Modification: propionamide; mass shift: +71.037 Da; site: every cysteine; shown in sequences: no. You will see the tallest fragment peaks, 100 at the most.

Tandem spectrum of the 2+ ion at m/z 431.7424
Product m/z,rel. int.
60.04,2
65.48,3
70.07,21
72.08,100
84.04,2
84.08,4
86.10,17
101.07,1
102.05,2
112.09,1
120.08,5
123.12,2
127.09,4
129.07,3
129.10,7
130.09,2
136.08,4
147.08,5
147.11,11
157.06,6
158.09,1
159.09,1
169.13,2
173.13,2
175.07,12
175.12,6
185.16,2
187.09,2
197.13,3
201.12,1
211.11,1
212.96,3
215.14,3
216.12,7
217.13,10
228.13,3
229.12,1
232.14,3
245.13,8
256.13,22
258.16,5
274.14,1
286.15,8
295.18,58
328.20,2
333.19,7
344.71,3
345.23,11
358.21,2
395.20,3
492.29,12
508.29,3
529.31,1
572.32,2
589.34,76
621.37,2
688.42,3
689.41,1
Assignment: SSVPFLGR
Match probability: 0.99
Mods: none | Elemental formula: C39H63N11O11 | Monoisotopic mass: 861.4709 Da | Share of listed intensity explained: 77% | Bond coverage: 6 of 7 | Stretches of unproven order: none
Explained peaks: y1 at 175.12, y2 at 232.14, y3 at 345.23, y4 at 492.29, y5 at 589.34, y5++ at 295.18, y6 at 688.42, y6++ at 344.71, b2 at 175.07, b3 at 274.14, y1-NH3 at 158.09, y3-NH3 at 328.20, y5-NH3 at 572.32, b2-H2O at 157.06, b3-H2O at 256.13, a1 at 60.04, a2 at 147.08, int. VP-CO at 169.13, int. VP at 197.13, int. PF at 245.13, int. PFL at 358.21, imm(P) at 70.07, imm(V) at 72.08, imm(L/I) at 86.10, imm(R-NH3) at 112.09, imm(F) at 120.08

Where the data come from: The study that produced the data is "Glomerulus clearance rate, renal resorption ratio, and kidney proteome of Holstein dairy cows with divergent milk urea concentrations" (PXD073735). The sample was obtained from Bos taurus. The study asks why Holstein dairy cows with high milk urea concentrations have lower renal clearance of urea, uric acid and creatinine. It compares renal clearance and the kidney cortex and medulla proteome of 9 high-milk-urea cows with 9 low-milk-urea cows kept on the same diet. Peptides were produced with trypsin as the protease. The measurements were made on Q Exactive HF.